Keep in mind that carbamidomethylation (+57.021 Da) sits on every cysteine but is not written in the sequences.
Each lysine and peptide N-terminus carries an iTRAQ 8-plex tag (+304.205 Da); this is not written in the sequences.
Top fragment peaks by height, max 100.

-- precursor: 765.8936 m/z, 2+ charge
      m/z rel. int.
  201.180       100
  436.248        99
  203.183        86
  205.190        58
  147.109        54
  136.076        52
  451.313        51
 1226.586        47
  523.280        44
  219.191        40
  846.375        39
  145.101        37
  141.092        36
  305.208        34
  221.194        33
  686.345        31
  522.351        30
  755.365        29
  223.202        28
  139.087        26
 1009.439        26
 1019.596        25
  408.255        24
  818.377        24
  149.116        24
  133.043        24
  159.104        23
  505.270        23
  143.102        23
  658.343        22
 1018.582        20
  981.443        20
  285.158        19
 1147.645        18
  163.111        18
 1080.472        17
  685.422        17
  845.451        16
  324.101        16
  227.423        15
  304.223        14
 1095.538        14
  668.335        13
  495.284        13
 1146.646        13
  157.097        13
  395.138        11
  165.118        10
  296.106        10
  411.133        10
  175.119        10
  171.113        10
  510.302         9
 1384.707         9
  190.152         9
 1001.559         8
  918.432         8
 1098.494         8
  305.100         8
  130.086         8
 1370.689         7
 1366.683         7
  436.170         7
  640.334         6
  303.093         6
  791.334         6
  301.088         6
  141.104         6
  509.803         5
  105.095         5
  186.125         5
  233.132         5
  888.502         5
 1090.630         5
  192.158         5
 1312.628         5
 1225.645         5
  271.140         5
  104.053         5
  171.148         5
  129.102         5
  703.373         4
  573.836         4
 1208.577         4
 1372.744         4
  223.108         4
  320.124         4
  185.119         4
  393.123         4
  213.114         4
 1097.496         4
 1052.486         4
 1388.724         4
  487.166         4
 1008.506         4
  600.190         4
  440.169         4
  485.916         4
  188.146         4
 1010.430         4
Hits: {"MSYCYAK": "99%"}
Modifications: only the fixed ones; Formula: C54[13C]14H107N15[15N]2O18S2; Monoisotopic mass: 1529.7832 Da; Precursor mass error: -6.9 ppm; Share of listed intensity explained: 38%; Cleavages seen: 6 of 6; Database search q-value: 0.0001; Measured neutral mass: 1529.773 Da; Residues whose order the peaks leave open: none
Identified fragments:
104.053: imm(M)
133.043: imm(C(cam))
136.076: imm(Y)
305.208: tag ion
393.123: int SYC-H2O
395.138: int CYA
408.255: a1
411.133: int SYC
436.248: b1
451.313: y1
495.284: a2
505.270: b2-H2O
522.351: y2
523.280: b2
658.343: a3
668.335: b3-H2O
685.422: y3
686.345: b3
818.377: a4
845.451: y4
846.375: b4
981.443: a5
1008.506: y5
1009.439: b5
1080.472: b6
1095.538: y6

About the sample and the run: The biological material was derived from Capra hircus. Recorded for this sample: strain: Anhui white goat; material: ovary; itraq mix: prepubertal and pubertal ovaries. The digesting enzyme was trypsin. Instrument for these spectra: Q Exactive HF.